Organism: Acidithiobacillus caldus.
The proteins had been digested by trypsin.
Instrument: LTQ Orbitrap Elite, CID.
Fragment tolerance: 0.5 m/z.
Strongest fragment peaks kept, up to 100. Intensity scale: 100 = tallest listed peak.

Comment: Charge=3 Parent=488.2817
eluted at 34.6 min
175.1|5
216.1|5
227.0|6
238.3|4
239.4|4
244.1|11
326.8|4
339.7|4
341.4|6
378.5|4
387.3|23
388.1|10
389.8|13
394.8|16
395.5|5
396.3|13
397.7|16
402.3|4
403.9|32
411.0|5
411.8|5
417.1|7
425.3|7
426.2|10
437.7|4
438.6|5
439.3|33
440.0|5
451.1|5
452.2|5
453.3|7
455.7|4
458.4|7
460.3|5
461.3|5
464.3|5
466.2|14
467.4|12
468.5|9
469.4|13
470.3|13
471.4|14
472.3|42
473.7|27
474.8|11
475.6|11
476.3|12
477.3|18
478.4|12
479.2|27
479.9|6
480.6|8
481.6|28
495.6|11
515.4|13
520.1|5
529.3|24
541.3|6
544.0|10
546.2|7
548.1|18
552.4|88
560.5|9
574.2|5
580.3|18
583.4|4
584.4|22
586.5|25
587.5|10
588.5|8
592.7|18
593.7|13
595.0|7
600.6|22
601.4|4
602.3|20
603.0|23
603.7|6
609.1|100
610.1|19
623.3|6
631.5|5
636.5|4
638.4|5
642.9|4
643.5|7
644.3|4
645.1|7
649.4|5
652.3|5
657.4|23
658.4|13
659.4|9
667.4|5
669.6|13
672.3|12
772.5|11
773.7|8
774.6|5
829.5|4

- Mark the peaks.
  y1 +R = 175.1, y4 +LGL = 458.4, y5 +G = 515.4, y6 +A = 586.5, y7 +A = 657.4, y8++ +H = 397.7, b5 = 541.3, b7++ +QH = 403.9, b8++ +A = 439.3, y6 isotope = 587.5

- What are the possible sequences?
  LREAAQHAAGLGLR
Assignment confidence: near certain